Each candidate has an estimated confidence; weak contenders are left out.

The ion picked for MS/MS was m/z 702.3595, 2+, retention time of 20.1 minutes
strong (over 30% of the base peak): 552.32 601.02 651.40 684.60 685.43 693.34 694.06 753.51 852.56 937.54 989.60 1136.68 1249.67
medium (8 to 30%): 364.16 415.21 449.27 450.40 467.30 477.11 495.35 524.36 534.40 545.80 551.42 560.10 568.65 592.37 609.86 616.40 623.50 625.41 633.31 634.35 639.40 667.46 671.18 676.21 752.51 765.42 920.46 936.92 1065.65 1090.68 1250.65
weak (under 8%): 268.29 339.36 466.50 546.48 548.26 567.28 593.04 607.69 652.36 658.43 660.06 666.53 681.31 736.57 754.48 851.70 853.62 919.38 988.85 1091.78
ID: GQQTHVNGDQALK(+8.01) [99%]
Mods: a heavy SILAC label on K13
Molecular formula: C51[13C]6H94N18[15N]2O21
Matched intensity: 59%
Bonds covered: 10 of 12
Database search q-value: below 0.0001
From protein: Cell envelope-related transcriptional attenuator (NWMN_2211, A0A0H3KIE3)
Position in protein: 191-203
Organism: Staphylococcus aureus
Observed mass: 1402.704 Da
Stretches of unproven order: G1-Q2, G8-D9
Marked peaks: 268.29 = y2+, 339.36 = y3+, 415.21 = b4+, 467.30 = y4+, 495.35 = y9++, 524.36 = a5+, 534.40 = b5-H2O+, 545.80 = y10++, 552.32 = b5+, 609.86 = y11++, 625.41 = b12++, 633.31 = b6-H2O+, 639.40 = y6+, 651.40 = b6+, 652.36 = b6+ 13C, 693.34 = precursor-H2O++, 736.57 = y7-NH3+, 753.51 = y7+, 754.48 = y7+ 13C, 765.42 = b7+, 852.56 = y8+, 853.62 = y8+ 13C, 919.38 = b9-H2O+, 920.46 = b9-NH3+, 937.54 = b9+, 989.60 = y9+, 1065.65 = b10+, 1090.68 = y10+, 1091.78 = y10+ 13C, 1136.68 = b11+, 1249.67 = b12+, 1250.65 = b12+ 13C

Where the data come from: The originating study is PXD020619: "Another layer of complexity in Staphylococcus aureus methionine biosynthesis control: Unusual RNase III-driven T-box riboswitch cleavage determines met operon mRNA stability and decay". Biological source: Staphylococcus aureus subsp. aureus str. Newman. For digestion, trypsin was used. Fragmentation used: CID. Fragments were measured at unit resolution, so match them within 0.5 m/z.